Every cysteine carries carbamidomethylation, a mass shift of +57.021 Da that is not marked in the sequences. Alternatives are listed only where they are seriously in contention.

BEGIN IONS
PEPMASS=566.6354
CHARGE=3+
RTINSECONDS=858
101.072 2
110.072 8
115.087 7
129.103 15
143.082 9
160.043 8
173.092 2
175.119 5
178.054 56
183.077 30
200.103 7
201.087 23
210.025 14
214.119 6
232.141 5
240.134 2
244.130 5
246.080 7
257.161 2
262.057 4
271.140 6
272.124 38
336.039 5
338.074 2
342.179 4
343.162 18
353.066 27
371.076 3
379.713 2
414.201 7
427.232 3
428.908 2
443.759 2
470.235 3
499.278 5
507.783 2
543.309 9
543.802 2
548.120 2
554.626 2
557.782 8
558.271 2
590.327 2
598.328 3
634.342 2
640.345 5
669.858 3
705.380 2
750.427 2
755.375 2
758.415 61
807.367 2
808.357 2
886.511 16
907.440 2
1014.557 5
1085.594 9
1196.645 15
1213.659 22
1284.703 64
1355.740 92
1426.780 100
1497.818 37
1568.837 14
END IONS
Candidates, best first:
  [Acetyl]-SAAAAAQAQKPAKTEGR - very strong
Mods: acetylation on the N-terminus; Formula: C70H120N24O25; Calculated mass: 1696.8856 Da; Error: -0.8 ppm; Intensity explained: 76%; Backbone bonds with an ion: 13 of 16; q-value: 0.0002; Protein: T-complex protein 1 subunit delta (ACA1_290270, L8HKR4); Location: 2-18; Taxon: Acanthamoeba castellanii; Residues the ladder does not order: P11-A12, K13-E15
Fragment assignments:
y14+	1426.78
y13+	1355.74
y12+	1284.70
y7+	758.42
b3+	272.12
y15+	1497.82
b2-H2O+	183.08
b2+	201.09
y11+	1213.66
b4+	343.16
y8+	886.51
y11-NH3+	1196.65
y16+	1568.84
y10++	543.31
internal AA	143.08
internal AA-CO	115.09
b5+	414.20
internal AQ	200.10
internal AAA	214.12
internal AAQ	271.14
a3+	244.13
y2+	232.14
y1+	175.12
y9-NH3++	499.28
internal AAAQ	342.18
y11-H2O++	598.33
y13-NH3++	669.86
y12-NH3++	634.34
y8++	443.76
y5+	590.33
imm. Q	101.07
y14-NH3++	705.38
internal QK	257.16
y7++	379.71
y9++	507.78
a2+	173.09

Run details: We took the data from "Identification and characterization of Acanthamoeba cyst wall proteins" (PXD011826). Species: Acanthamoeba castellanii str. Neff. Sample conditions: strain: Neff; material: purified mature cyst walls. Cleaved with trypsin.